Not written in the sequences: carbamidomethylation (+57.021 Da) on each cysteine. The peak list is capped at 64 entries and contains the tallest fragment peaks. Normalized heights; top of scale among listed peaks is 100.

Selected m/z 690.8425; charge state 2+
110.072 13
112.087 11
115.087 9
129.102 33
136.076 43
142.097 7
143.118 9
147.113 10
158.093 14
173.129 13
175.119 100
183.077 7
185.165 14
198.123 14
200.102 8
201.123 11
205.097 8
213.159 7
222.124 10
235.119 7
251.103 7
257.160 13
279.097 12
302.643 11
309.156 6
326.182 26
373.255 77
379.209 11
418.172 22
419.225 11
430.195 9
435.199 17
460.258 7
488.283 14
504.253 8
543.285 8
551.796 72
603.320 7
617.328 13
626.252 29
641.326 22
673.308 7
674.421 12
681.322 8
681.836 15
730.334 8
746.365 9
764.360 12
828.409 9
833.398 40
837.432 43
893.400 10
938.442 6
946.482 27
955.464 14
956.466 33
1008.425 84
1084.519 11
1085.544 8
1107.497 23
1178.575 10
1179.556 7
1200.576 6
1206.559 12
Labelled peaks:
175.12,y(1) +R
373.26,y(3) +VV
488.28,y(4) +D
617.33,y(5) +E
746.37,y(6) +E
833.40,y(7) +S
946.48,y(8) +I
551.80,y(9)(2+) +R
279.10,b(2) +YD
435.20,b(3) +R
764.36,b(6) +ISE
893.40,b(7) +E
1008.43,b(8) +D
1107.50,b(9) +V
1206.56,b(10) +V
158.09,y(1)-17
257.16,y(2)-17
543.29,y(9)-17(2+)
1200.58,y(10)-17
418.17,b(3)-17
309.16,b(5)-18(2+)
251.10,a(2)
1178.58,a(10)
681.84,prec-18(2+)
173.13,int IS-28
201.12,int IS
112.09,imm. R-17
136.08,imm. Y
Best match: YDRISEEDVVR
Posterior probability: 0.99
Other possibilities: none found
PTMs: none | Molecular formula: C58H93N17O22 | Precursor mass error: +1.7 ppm | Share of listed intensity explained: 60% | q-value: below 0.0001 | Protein match: Glutamate dehydrogenase (A0A068Y8H1) | Protein positions: 461-471 | Protein's organism: Echinococcus multilocularis | Order not fixed by the main ion series: Y1-D2

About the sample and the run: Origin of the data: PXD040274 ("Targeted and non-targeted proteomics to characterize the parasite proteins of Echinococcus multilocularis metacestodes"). The sample was obtained from Echinococcus multilocularis. Digestion was done with trypsin. Precursors were fragmented using HCD.